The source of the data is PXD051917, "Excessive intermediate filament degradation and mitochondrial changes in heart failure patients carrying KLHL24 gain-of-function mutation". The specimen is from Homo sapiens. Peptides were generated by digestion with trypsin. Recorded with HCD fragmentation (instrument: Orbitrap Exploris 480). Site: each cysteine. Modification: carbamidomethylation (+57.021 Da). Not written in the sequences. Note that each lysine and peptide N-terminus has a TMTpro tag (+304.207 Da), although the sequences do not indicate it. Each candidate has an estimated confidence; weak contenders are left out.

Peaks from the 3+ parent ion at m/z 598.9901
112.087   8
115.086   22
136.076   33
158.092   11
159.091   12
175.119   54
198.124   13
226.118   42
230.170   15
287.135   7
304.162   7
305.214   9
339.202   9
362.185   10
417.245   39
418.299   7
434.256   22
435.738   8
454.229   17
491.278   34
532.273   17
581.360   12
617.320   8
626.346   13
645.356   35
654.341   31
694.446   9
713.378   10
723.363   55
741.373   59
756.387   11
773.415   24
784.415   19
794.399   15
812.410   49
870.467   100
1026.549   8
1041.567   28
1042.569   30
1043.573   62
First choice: EGYSALPQLDIER
Estimated probability: 99%
Modifications: only the fixed ones | Chemical formula: C73[13C]7H128N18[15N]2O26 | Cleavages seen: 12 of 12 | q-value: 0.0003 | Protein: Serine--tRNA ligase, mitochondrial (SARS2, Q9NP81) | Location: 50-62 | Measured neutral mass: 1793.948 Da | Residues whose order the peaks leave open: none
Interpreted peaks:
  112.09 immonium R-17
  136.08 immonium Y
  158.09 y1-17
  175.12 y1
  198.12 int(PQ-28)
  226.12 int(PQ)
  287.14 y2-17
  304.16 y2
  305.21 cleaved tag
  339.20 int(LPQ)
  417.25 y3
  434.26 b1
  435.74 y7^2
  454.23 int(PQLD)
  491.28 b2
  532.27 y4
  626.35 a3
  645.36 y5
  654.34 b3
  713.38 a4
  723.36 b4-18
  741.37 b4
  756.39 y6-17
  773.42 y6
  784.42 a5
  794.40 b5-18
  812.41 b5
  870.47 y7